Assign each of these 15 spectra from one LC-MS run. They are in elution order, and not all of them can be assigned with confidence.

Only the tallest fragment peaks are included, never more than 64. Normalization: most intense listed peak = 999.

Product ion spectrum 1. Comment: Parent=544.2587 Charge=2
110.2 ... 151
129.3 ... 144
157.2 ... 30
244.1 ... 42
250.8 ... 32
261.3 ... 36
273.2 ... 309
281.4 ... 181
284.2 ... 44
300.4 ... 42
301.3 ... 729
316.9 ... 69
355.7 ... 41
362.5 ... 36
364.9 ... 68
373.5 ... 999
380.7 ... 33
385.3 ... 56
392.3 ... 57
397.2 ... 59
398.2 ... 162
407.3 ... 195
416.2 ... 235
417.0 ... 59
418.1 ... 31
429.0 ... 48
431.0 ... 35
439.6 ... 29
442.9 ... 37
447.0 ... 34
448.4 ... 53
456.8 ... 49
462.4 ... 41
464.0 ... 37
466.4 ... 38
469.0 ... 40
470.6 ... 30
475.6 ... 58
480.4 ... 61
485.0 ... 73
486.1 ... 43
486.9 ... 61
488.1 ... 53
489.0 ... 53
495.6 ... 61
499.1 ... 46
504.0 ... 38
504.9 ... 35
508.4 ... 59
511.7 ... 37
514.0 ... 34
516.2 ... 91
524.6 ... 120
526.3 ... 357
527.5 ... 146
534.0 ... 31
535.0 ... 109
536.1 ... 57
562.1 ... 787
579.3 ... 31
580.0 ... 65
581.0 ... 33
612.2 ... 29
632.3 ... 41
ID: KGDPDSNPEK at M+1 (toss-up, 40%)
Peak assignments:
y3 373.5
b3 301.3
b4 398.2
y1-H2O 129.3
b3-NH3 284.2
a3 273.2
precursor-H2O^2 535.0

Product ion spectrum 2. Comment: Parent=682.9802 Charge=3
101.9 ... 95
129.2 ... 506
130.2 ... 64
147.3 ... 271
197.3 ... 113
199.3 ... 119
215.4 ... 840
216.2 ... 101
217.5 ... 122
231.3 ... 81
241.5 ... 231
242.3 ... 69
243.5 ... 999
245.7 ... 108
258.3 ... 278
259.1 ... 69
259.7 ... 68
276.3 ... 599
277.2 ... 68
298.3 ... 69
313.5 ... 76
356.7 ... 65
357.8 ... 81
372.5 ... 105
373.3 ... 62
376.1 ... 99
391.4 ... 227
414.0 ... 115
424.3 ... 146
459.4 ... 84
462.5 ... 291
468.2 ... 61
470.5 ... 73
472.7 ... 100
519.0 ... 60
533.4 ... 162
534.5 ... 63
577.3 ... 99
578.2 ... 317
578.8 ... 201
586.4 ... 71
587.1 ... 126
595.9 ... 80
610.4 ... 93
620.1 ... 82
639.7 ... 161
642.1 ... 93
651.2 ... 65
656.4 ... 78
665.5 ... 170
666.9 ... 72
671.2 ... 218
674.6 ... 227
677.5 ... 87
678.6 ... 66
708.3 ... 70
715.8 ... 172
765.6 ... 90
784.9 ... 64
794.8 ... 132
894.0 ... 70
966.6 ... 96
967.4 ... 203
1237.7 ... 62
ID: IEESGTEEARPEGQAADEK at M+1 (likely, 65%); alternatively IEESGTEEARPEGQ(deam)AADEK (long shot, 15%)
Peak assignments, assuming the first:
y1 147.3
y2 276.3
y3 391.4
y4 462.5
y5 533.4
y8^2 424.3
y11^2 586.4
y12^2 651.2
y15^2 794.8
b2 243.5
b3 372.5
b4 459.4
y1-H2O 129.2
y2-H2O 258.3
y12-H2O^2 642.1
a2 215.4
y5 iso1 534.5

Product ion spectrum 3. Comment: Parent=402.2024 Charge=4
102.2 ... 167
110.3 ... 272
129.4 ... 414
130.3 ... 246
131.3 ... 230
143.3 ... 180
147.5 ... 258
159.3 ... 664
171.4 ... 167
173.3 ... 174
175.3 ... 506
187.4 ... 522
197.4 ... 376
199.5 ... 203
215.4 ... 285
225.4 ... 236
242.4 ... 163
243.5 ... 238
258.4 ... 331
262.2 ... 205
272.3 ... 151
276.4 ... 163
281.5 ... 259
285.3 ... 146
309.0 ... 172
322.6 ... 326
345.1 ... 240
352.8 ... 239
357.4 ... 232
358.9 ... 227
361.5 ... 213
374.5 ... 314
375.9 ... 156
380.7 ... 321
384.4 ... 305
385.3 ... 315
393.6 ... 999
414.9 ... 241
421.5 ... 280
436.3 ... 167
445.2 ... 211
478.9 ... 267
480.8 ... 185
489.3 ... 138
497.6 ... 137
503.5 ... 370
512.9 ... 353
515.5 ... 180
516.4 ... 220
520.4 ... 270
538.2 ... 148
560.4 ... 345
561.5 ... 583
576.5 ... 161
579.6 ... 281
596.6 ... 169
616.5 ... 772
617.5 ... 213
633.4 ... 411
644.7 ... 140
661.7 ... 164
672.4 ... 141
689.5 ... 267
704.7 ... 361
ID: SSSPDSKMELGTPLR at M+1 (very likely, 95%)
Peak assignments:
y3 385.3
y7^2 393.6
b3 262.2
b6 561.5
b7 689.5
b11^2 560.4
y1 or b2 175.3

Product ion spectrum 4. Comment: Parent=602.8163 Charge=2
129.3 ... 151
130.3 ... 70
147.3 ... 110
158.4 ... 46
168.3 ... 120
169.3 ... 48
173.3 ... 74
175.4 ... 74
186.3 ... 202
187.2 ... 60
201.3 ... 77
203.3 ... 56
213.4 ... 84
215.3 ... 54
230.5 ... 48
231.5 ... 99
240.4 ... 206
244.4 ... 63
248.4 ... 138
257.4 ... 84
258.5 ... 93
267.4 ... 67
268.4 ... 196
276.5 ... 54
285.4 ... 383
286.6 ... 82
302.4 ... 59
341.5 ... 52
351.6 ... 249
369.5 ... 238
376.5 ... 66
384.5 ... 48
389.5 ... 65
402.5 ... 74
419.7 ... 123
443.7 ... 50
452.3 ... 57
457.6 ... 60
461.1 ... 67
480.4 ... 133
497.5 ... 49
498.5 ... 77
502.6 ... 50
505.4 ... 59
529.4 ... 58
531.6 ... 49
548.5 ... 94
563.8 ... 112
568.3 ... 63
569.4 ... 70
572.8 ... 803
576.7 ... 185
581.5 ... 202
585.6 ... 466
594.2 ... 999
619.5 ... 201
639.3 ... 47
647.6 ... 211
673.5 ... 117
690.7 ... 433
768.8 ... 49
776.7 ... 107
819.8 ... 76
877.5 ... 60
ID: QGVTEAAEK(carb)TK (very likely, 90%)
Peak assignments:
y1 147.3
y2 248.4
y4 548.5
y5 619.5
y6 690.7
y8^2 461.1
b2 186.3
b3 285.4
y1-H2O 129.3
y3-NH3 402.5
y6-NH3 673.5
b2-H2O 168.3
b3-H2O 267.4
b3-NH3 268.4
b4-NH3 369.5
b5-H2O 497.5
b6-NH3 569.4
a2 158.4
a3 257.4
precursor-H2O^2 594.2

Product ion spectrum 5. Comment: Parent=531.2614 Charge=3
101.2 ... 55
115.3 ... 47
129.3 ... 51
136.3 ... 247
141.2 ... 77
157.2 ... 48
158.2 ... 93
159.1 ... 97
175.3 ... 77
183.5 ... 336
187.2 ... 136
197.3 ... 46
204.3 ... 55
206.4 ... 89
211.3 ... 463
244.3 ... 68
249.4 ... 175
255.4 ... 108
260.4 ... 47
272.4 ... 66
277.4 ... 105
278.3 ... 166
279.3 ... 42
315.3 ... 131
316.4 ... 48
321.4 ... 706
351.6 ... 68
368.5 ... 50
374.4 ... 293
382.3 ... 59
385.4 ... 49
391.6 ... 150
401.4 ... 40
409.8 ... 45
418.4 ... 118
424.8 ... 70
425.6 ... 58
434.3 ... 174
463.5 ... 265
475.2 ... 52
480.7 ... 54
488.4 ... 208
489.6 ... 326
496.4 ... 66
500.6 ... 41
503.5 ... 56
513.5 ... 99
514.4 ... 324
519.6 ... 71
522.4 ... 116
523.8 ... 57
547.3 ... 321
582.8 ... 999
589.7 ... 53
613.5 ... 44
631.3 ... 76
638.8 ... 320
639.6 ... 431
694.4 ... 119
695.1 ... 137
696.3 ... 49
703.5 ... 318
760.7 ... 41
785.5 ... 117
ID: ADQLADESLESTRR at M+1 (long shot, 25%)
Peak assignments:
y1 175.3
y7^2 424.8
y8^2 489.6
y11^2 638.8
b2 187.2
b3 315.3
a2 159.1
b3^2 or y1-NH3 158.2

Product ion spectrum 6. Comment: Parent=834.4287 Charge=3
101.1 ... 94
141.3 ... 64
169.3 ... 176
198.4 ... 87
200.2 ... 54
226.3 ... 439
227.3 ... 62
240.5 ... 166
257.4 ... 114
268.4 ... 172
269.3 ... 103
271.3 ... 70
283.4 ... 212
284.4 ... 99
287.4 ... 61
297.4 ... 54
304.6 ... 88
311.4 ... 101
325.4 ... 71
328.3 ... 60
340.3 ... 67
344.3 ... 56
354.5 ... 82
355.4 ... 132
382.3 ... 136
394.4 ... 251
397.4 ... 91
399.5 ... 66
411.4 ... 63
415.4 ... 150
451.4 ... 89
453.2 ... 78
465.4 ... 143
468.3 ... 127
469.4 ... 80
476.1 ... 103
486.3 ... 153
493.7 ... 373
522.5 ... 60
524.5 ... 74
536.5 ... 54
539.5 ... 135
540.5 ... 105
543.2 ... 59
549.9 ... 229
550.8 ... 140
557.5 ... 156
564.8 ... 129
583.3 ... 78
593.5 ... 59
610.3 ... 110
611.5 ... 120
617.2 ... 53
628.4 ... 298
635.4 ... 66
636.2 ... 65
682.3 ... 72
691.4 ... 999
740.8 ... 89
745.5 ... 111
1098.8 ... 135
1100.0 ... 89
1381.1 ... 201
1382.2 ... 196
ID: ASQQAAAPQPAVPGQPQQGSFVAHK at M+1 (likely, 70%); alternatively ASQQAAAPQPAVPGQ(deam)PQQGSFVAHK (long shot, 15%)
Peak assignments, assuming the first:
y3 355.4
y7 745.5
y10 1098.8
y10^2 549.9
y13 1381.1
y14^2 740.8
b3 287.4
b4 415.4
b5 486.3
b6 557.5
b7 628.4
b10^2 476.1
y13-H2O^2 682.3
b2-H2O 141.3
b4-H2O 397.4
b5-H2O 468.3
b6-H2O 539.5
b7-NH3 611.5
y13 iso1 1382.2

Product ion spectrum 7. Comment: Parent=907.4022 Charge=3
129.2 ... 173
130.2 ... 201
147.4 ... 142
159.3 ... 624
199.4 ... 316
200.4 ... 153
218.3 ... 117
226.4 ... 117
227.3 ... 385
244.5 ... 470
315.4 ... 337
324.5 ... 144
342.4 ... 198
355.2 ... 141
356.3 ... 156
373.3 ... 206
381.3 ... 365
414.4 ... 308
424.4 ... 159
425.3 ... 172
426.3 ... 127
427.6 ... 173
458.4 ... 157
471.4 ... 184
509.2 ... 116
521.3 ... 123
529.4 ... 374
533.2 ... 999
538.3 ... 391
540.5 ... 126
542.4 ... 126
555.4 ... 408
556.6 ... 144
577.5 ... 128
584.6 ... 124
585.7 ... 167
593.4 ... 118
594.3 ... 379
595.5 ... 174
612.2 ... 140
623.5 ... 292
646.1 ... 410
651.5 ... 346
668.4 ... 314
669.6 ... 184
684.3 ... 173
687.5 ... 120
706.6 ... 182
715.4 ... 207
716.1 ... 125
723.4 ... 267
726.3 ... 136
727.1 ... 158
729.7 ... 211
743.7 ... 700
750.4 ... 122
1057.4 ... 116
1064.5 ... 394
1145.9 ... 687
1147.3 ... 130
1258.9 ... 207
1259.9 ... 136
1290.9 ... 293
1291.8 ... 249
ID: QREPTMQWQEDPEPEDENVYAK at M+1 (very likely, 85%)
Peak assignments:
y1 147.4
y2 218.3
y3 381.3
y5 594.3
y6 723.4
y9 1064.5
y11^2 646.1
b3 414.4
b5 612.2
b8^2 529.4
b9^2 593.4
y1-H2O 129.2
y1-NH3 130.2
y5-NH3 577.5
b11-H2O^2 or y6-NH3 706.6
b11^2 or a6 715.4
Imm-W 159.3

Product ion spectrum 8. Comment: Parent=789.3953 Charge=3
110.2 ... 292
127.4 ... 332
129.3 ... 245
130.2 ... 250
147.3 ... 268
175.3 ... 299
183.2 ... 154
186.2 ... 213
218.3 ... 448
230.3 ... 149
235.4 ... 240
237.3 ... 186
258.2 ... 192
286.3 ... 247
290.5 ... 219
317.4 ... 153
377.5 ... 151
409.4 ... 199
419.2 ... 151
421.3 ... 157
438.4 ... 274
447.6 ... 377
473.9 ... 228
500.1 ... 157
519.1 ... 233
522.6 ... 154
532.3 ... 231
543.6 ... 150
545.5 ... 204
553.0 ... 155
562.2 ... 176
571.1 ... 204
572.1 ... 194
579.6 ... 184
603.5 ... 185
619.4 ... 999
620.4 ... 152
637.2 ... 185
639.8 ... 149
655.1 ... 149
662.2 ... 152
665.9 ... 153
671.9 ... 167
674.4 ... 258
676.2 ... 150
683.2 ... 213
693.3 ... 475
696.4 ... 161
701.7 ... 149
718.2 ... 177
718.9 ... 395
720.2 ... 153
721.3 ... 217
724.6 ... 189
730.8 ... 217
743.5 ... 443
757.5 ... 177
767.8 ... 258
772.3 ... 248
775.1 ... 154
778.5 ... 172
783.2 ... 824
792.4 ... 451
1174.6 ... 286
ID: HVGDLGNVTAGK(carb)DGVANVSIEDR (very likely, 90%)
Peak assignments:
y1 175.3
y3 419.2
y4 532.3
y5 619.4
y11 1174.6
b2 237.3
b4 409.4
b8 792.4
b9^2 447.6
b14^2 683.2
b6^2 or y2 290.5
b7 or b21^3 693.3
y5 iso1 620.4

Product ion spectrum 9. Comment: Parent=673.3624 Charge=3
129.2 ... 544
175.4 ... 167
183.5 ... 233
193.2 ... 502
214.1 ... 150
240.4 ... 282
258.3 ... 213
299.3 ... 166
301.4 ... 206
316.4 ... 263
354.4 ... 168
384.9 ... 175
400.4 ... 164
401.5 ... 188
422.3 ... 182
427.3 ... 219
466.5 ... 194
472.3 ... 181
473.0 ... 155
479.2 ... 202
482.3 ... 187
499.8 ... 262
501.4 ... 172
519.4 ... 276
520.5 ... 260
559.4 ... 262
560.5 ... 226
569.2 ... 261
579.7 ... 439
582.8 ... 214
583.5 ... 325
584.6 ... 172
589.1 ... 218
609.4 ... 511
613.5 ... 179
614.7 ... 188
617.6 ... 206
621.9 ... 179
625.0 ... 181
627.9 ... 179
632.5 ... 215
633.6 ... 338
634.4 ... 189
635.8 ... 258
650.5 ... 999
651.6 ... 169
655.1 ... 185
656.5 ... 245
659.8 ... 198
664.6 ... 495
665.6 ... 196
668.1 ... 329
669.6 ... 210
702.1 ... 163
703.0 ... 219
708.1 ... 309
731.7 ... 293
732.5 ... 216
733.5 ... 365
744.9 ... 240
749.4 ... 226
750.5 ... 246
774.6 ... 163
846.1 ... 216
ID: Q(deam)LKEGVPGAAGAHVDGELLR (toss-up, 40%)
Peak assignments:
y13^2 633.6
y15^2 731.7
b6 656.5
b13^2 609.4
b16^2 744.9
y3 or y7^2 401.5

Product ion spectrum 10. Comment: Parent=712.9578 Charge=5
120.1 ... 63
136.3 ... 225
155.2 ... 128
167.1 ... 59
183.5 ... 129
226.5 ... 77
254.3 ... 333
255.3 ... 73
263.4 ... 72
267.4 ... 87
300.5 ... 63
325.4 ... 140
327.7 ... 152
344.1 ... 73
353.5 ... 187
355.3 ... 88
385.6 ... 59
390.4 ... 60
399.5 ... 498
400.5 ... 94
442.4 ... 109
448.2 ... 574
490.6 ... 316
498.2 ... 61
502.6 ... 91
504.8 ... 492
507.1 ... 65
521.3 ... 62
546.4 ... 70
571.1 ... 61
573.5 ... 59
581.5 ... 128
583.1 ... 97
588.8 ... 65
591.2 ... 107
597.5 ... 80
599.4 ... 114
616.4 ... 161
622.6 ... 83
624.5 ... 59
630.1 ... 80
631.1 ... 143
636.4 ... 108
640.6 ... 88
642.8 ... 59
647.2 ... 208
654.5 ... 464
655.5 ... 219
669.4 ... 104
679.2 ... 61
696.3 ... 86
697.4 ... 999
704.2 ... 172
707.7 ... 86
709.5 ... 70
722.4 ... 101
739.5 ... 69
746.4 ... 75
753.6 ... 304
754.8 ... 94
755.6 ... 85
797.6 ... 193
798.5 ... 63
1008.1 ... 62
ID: RPHDYQ(deam)PLPGMSENPSVYVPGVVSTVVPDSAHK (long shot, 35%)
Peak assignments:
y3 355.3
y4 442.4
y6 654.5
y6^2 327.7
y7 753.6
b2 254.3
b5 669.4
b7^2 448.2
b8^2 504.8
y6-H2O or b17^3 636.4
y19^3 or b11^2 647.2
Imm-Y 136.3
y6 iso1 655.5
y7 iso1 754.8

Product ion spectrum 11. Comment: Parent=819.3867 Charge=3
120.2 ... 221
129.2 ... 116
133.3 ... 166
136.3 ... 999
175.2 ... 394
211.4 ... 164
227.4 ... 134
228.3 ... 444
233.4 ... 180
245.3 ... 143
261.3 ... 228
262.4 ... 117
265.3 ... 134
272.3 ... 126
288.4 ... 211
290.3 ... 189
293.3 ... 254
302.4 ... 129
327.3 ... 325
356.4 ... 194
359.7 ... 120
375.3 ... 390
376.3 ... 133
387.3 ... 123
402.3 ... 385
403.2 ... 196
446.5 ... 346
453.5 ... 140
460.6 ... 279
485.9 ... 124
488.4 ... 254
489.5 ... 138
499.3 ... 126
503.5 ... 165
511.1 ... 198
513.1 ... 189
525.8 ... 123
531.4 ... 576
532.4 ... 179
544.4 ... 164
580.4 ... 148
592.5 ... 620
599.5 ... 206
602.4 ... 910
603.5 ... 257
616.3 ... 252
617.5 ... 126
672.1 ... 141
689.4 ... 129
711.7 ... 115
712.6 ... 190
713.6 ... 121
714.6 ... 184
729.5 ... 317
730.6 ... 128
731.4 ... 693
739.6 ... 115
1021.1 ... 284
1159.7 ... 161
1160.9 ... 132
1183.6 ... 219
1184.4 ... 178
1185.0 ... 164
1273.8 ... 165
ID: IFNIQLEDEGLYEC(cam)EAENIR at M+1 (very likely, 90%)
Peak assignments:
y1 175.2
y2 288.4
y3 402.3
y4 531.4
y5 602.4
y6 731.4
y7^2 446.5
y9 1183.6
y9^2 592.5
b2 261.3
b3 375.3
b4 488.4
b5 616.3
b6 729.5
b10 1159.7
b10^2 580.4
Imm-F 120.2
Imm-Y 136.3
b3 iso1 376.3
y4 iso1 532.4
y5 iso1 603.5
b5 iso1 617.5
b6 iso1 730.6
b10 iso1 1160.9

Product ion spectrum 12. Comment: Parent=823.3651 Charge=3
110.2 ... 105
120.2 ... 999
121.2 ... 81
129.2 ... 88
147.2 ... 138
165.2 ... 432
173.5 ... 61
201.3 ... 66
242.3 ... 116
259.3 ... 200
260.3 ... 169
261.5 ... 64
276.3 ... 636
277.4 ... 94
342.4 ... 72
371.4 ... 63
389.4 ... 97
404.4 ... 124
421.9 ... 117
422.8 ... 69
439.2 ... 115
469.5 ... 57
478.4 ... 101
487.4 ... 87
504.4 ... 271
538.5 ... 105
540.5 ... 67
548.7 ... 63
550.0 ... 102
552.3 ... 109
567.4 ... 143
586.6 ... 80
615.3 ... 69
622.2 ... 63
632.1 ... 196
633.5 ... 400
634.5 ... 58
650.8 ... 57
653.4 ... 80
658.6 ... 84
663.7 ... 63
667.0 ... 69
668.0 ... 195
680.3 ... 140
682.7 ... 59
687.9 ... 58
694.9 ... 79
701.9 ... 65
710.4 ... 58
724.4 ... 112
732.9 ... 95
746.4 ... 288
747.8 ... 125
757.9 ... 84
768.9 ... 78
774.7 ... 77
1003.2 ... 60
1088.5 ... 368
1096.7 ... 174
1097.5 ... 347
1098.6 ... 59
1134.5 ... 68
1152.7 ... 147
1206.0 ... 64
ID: FQQDDAHIFC(cam)AMEQIEDEIK at M+1 (likely, 65%); alternatively FQQ(deam)DDAHIFC(cam)AMEQIEDEIK (long shot, 15%)
Peak assignments, assuming the first:
y1 147.2
y3 389.4
y4 504.4
y5 633.5
y6 746.4
y9 1134.5
y18^2 1096.7
b2 276.3
b3 404.4
b7^2 421.9
b8^2 478.4
b10^2 632.1
b12^2 732.9
y1-H2O 129.2
y2-H2O 242.3
y3-H2O 371.4
y4-NH3 487.4
y5-H2O 615.3
b2-NH3 259.3
b11-H2O^2 658.6
Imm-H 110.2
Imm-F 120.2

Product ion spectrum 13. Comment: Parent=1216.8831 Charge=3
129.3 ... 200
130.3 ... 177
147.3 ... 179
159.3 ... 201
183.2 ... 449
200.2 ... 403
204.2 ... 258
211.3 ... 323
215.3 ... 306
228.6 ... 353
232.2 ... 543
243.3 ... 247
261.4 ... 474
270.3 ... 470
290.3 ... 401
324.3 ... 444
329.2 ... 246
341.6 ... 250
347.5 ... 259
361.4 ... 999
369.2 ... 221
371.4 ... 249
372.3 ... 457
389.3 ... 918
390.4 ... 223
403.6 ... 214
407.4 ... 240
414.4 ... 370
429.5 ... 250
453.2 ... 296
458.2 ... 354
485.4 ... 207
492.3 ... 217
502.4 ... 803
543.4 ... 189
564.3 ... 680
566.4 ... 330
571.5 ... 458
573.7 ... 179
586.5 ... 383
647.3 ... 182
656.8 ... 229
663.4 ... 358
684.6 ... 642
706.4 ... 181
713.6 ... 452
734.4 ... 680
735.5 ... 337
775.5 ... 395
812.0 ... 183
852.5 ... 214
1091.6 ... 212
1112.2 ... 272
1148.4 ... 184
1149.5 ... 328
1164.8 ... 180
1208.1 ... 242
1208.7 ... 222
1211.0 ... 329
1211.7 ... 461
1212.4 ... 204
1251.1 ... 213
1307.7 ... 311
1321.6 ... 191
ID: AC(cam)EPIIQNFC(cam)HDVADNQIDSGDLMEC(cam)LIQNK at M+1 (likely, 75%)
Peak assignments:
y1 147.3
y2 261.4
y3 389.3
y4 502.4
y6 775.5
y21^2 1208.1
b2 232.2
b3 361.4
b4 458.2
b5 571.5
b6 684.6
b20^2 1164.8
y1-H2O 129.3
y2-H2O 243.3
y3-H2O 371.4
y4-NH3 485.4
b19-H2O^2 1112.2
a2 204.2
a5 543.4
precursor-H2O^3 1211.0
y3 iso1 390.4

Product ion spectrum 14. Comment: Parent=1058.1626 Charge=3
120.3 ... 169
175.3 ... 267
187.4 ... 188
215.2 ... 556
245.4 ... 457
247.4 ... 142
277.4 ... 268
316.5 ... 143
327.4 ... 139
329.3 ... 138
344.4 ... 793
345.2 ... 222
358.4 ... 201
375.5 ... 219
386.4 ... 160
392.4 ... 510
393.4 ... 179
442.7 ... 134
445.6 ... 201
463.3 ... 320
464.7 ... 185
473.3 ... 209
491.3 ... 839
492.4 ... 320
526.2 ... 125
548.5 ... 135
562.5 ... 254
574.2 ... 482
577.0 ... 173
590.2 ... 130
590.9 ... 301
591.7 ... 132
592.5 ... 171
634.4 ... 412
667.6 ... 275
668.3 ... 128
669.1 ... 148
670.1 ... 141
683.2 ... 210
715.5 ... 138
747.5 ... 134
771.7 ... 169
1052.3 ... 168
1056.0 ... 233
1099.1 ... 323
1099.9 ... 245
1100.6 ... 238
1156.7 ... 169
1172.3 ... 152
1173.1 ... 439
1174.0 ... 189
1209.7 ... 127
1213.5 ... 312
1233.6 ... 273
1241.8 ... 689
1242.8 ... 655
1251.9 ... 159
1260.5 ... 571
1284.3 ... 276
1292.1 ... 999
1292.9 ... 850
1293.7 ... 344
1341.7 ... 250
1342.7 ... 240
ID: VDEFVTGNLSFDQINQ(deam)AFDLM(ox)HSGDSIR (long shot, 30%); alternatively VDEFVTGNLSFDQIN(deam)QAFDLM(ox)HSGDSIR (long shot, 25%); alternatively VDEFVTGN(deam)LSFDQINQAFDLM(ox)HSGDSIR (long shot, 15%); alternatively VDEFVTGNLSFDQ(deam)INQAFDLM(ox)HSGDSIR (long shot, 15%)
Peak assignments, assuming the first:
y1 175.3
y6 634.4
y7^2 386.4
y11 1293.7
y12^2 683.2
y13^2 747.5
y18^2 1056.0
y21^2 1213.5
y22^2 1241.8
y23^2 1292.1
y24^2 1341.7
b2 215.2
b3 344.4
b4 491.3
b11 1209.7
y3-NH3 358.4
b4-H2O or y4-NH3 473.3
precursor-H2O^3 1052.3
Imm-F 120.3
b4 iso1 492.4

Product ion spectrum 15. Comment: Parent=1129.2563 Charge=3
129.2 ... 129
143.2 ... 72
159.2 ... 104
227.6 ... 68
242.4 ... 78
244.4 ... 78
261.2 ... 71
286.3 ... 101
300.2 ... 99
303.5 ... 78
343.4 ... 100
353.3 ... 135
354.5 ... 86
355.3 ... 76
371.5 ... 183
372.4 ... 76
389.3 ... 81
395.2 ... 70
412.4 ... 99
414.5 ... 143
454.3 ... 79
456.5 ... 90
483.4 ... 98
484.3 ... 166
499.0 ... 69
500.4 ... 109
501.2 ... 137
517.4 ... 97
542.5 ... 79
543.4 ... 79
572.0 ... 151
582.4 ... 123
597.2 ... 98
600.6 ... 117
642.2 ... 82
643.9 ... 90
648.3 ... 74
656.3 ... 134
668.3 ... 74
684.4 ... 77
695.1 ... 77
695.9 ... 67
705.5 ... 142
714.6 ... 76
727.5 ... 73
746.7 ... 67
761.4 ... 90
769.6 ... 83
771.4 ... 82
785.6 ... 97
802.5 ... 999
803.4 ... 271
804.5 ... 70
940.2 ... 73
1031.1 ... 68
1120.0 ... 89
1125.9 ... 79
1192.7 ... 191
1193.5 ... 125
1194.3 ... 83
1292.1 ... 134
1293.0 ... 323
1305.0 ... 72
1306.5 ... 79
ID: AVDQSVLLLKPESELSPSWIYNLPGMQQNK at M+1 (toss-up, 55%); alternatively AVDQSVLLLKPESELSPSWIYN(deam)LPGMQQNK (long shot, 25%)
Peak assignments, assuming the first:
y2 261.2
y3 389.3
y4 517.4
y5 648.3
y6 705.5
y6^2 353.3
y7 802.5
y10 1192.7
y10^2 597.2
b3 286.3
b4 414.5
b5 501.2
b6 600.6
y1-H2O 129.2
y3-H2O 371.5
y4-NH3 500.4
y7-NH3 785.6
b5-H2O 483.4
b5-NH3 484.3
b6-H2O 582.4
a2 143.2
Imm-W 159.2
y7 iso1 803.4
y10 iso1 1193.5

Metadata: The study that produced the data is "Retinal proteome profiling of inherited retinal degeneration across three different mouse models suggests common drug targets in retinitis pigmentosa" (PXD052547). Source organism: Mus musculus. Recorded for this sample: material: retina; genotype: RhoP23H/WT heterozygous; health: retinitis pigmentosa model (autosomal dominant). For digestion, trypsin was used. Acquired on Orbitrap Fusion Lumos with HCD. Expect fragment mass errors of up to 0.5 m/z.